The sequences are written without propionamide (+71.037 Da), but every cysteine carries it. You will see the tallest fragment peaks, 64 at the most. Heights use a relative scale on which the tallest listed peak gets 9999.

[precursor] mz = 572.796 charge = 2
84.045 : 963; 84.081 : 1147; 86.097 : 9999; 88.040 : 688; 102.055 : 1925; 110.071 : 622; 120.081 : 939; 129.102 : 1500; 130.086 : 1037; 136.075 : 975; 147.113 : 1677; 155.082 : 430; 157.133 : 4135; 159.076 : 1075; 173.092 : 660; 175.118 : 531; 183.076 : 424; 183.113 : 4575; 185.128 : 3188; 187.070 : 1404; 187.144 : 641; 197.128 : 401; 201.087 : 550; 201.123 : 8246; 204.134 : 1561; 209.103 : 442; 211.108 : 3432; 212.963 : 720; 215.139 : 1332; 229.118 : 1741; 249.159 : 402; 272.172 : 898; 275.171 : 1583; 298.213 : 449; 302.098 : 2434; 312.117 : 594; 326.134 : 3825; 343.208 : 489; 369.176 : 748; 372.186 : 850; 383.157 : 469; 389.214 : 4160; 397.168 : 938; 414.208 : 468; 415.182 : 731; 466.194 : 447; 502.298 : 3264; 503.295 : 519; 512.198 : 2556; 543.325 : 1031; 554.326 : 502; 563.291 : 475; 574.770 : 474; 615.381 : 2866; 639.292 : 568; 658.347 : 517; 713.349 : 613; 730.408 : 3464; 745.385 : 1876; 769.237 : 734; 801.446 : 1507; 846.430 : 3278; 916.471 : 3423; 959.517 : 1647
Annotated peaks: 147.11 y1 +K; 204.13 y2 +G; 275.17 y3 +A; 389.21 y4 +N; 502.30 y5 +I; 615.38 y6 +L; 730.41 y7 +D; 801.45 y8 +A; 916.47 y9 +D; 229.12 b2 +EV; 415.18 b4 +DA; 129.10 y1-H2O; 130.09 y1-NH3; 372.19 y4-NH3; 211.11 b2-H2O; 326.13 b3-H2O; 397.17 b4-H2O; 512.20 b5-H2O; 102.06 a1; 201.12 a2; 159.08 internal-DA-CO; 187.07 internal-DA; 302.10 internal-DAD; 84.05 imm(E-H2O); 84.08 imm(K-NH3); 86.10 imm(L/I); 88.04 imm(D)
Peptide: EVDADLINAGK 99%
Chemical formula: C48H81N13O19
Calculated monoisotopic mass: 1143.5772 Da
Cleavages seen: 9 of 10
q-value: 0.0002

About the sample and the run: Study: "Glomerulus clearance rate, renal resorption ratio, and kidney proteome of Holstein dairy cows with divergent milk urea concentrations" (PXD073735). The biological material was derived from Bos taurus. Conditions of this sample: strain: German Holstein; material: kidney cortex and medulla; medium: total mixed ration, 15% crude protein. Digestion: trypsin. Recorded on Q Exactive HF.